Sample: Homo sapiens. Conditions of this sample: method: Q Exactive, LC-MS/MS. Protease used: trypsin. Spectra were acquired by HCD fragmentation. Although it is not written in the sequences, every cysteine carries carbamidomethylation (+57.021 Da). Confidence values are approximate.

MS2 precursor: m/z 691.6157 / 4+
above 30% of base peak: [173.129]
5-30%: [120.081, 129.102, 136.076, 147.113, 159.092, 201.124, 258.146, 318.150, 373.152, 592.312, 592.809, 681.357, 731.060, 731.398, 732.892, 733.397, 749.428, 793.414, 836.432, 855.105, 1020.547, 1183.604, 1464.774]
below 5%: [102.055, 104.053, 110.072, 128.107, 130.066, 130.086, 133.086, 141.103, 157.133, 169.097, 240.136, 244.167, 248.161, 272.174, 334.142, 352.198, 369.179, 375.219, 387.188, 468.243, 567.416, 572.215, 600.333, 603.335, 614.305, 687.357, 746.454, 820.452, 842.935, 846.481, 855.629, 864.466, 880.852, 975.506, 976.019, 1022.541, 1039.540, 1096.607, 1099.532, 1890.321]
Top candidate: SLGQ(+0.98)WLQEEKVPAIYGVDTRMLTK 98%
Formula: C124H199N31O38S
Monoisotopic mass: 2762.4313 Da
Mass error: +0.9 ppm
Bond coverage: 14 of 23
From protein: Carbamoyl-phosphate synthase [ammonia], mitochondrial (CPS1, P31327)
Protein positions: 148-171
Neutral mass: 2762.434 Da
Order not shown by the fragments: S1-L2, K10-V11, P12-I14, G16-V17, T19-L22
Matched peaks:
mz,ion
102.055,imm(E)
104.053,imm(M)
129.102,y1-H2O
130.086,y1-NH3
136.076,imm(Y)
141.103,int PA-CO
147.113,y1
159.092,imm(W)
169.097,int PA
173.129,a2
201.124,b2
240.136,b3-H2O
248.161,y2
258.146,b3
369.179,b4-H2O
373.152,int GQ(+0.98)W
375.219,y6++
387.188,b4
592.312,y10++
592.809,y10++ iso1
687.357,parent-NH3++++
731.060,y19+++
731.398,y19+++ iso1
732.892,y13++
733.397,y13++ iso1
749.428,y6
846.481,y15++
855.105,y22+++
864.466,y7
975.506,y17++
1020.547,y9
1039.540,y18++
1183.604,y10
1464.774,y13